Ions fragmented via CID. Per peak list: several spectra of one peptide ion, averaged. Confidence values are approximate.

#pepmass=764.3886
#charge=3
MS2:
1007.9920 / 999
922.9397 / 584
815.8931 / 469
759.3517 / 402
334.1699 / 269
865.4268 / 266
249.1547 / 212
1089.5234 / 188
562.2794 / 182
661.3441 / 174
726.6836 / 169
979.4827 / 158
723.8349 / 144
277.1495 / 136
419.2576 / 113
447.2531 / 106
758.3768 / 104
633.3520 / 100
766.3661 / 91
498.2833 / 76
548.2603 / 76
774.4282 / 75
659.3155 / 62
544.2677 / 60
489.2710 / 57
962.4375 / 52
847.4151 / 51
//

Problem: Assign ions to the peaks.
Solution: y4 (489.2710); y7 +DKD (847.4151); y8 +D (962.4375); y11^2 +NIQ (659.3155); y12^2 +E (723.8349); y13^2 +A (759.3517); y14^2 +L (815.8931); y15^2 +V (865.4268); y16^2 +D (922.9397); y17^2 +L (979.4827); y18^2 +G (1007.9920); y19^2 +Y (1089.5234); y19^3 (726.6836); b2 +LY (277.1495); b3 +G (334.1699); b4 +L (447.2531); b5 +D (562.2794); b6 +V (661.3441); b7 +L (774.4282); b5-H2O (544.2677); a2 (249.1547); a4 (419.2576); a6 (633.3520); parent-H2O^3 (758.3768)

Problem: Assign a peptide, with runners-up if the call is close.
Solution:
1. LYGLDVLAENIQDDKDNVTR (0.99)